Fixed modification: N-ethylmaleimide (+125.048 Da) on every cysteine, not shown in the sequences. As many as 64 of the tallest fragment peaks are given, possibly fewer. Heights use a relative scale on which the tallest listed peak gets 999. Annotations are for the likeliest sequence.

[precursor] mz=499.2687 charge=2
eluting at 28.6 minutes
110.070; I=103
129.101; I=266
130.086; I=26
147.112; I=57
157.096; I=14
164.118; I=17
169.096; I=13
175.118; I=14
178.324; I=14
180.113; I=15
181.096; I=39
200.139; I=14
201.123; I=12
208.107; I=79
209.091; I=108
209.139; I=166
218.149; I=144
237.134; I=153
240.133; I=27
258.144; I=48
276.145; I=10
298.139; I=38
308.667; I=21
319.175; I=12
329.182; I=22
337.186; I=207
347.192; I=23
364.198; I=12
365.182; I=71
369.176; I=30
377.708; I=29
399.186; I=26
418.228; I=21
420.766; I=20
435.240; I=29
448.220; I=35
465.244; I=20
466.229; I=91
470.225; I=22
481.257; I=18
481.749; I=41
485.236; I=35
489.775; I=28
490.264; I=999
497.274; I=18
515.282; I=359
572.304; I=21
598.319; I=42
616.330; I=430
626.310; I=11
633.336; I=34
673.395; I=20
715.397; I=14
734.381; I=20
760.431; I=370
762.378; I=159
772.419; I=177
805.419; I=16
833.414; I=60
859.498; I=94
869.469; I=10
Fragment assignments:
| m/z | ion |
|---|---|
| 147.11 | y1 +K |
| 218.15 | y2 +A |
| 347.19 | y3 +E |
| 418.23 | y4 +A |
| 515.28 | y5 +P |
| 258.14 | y5(2+) |
| 616.33 | y6 +T |
| 308.67 | y6(2+) |
| 715.40 | y7 +V |
| 772.42 | y8 +G |
| 869.47 | y9 +P |
| 435.24 | y9(2+) |
| 129.10 | y1-H2O |
| 130.09 | y1-NH3 |
| 200.14 | y2-H2O |
| 201.12 | y2-NH3 |
| 329.18 | y3-H2O |
| 497.27 | y5-H2O |
| 598.32 | y6-H2O |
| 377.71 | y8-H2O(2+) |
| 208.11 | b2-H2O |
| 209.09 | b2-NH3 |
| 364.20 | b4-H2O |
| 365.18 | b4-NH3 |
| 465.24 | b5-H2O |
| 466.23 | b5-NH3 |
| 633.34 | b7-H2O |
| 762.38 | b8-H2O |
| 833.41 | b9-H2O |
| 490.26 | parent-H2O(2+) |
| 157.10 | GV internal |
| 169.10 | PA internal |
| 298.14 | PAE internal |
| 369.18 | PAEA internal |
| 399.19 | TPAE internal |
Top candidate: QPGVTPAEAK
How sure: very high
Modified residues: none
Chemical formula: C43H72N12O15
Mass error: -1.2 ppm
Intensity explained: 70%
Observed mass: 996.523 Da
Order not fixed by the main ion series: none

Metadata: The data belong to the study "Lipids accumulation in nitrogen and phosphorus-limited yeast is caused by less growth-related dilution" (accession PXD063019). The study's record names Yarrowia lipolytica and Rhodotorula toruloides. The sample: strain: IFO0880; material: cells; method: label-free data-dependent acquisition, Orbitrap Fusion Lumos. The sample was digested using trypsin. Fragmentation was carried out by HCD.